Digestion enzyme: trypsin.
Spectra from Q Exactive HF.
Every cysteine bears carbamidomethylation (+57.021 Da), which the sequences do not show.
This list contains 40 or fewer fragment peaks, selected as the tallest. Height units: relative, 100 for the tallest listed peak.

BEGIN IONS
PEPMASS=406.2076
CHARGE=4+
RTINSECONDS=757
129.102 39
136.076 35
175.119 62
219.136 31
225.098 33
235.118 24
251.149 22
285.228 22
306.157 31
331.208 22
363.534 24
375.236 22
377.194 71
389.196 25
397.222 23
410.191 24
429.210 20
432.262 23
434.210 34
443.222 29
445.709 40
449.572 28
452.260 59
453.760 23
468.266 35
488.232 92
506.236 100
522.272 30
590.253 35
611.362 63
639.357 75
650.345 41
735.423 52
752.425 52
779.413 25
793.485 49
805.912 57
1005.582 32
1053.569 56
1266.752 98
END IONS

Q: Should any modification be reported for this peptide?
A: Modifications to report: none.

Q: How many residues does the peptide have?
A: 14 residues long.

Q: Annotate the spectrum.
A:
506.24  y4
488.23  y4-H2O
377.19  y3
175.12  y1
445.71  b8++
225.10  b2
306.16  y2
410.19  b7++

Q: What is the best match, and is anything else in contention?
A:
1. SHAEEHKALIEAMR (99%)

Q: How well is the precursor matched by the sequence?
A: Using the theoretical m/z of 406.2083, one obtains an error of -1.8 ppm.